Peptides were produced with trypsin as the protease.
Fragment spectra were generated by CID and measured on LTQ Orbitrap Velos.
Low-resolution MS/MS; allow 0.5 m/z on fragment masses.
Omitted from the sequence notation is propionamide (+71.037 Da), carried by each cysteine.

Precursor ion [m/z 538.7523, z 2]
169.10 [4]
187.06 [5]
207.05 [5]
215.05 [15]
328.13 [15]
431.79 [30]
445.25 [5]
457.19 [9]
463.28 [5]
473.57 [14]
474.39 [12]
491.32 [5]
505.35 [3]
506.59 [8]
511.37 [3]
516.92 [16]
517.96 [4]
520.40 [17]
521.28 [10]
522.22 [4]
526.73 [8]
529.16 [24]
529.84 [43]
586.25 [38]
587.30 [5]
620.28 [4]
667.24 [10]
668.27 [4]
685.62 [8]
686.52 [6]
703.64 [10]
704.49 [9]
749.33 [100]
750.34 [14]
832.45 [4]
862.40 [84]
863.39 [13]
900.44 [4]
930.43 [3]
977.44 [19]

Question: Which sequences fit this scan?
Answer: VDIYEM(+15.99)YK (very strong, 99%)

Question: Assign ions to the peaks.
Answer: 749.33: y5 | 862.40: y6 | 529.84: precursor-H2O^2+ | 586.25: y4 | 431.79: y6^2+ | 977.44: y7 | 215.05: b2 | 328.13: b3 | 750.34: y5 iso1 | 863.39: y6 iso1 | 457.19: y3 | 491.32: b4 | 463.28: a4 | 187.06: a2 | 587.30: y4 iso1 | 620.28: b5 | 930.43: b7

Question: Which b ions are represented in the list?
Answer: b2, b3, b4, b5 and b7.

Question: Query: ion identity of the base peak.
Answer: Assignment for m/z 749.33: y5, i.e. the last 5 residues (YEMYK), charge 1+.

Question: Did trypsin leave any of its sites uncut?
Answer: The peptide contains none.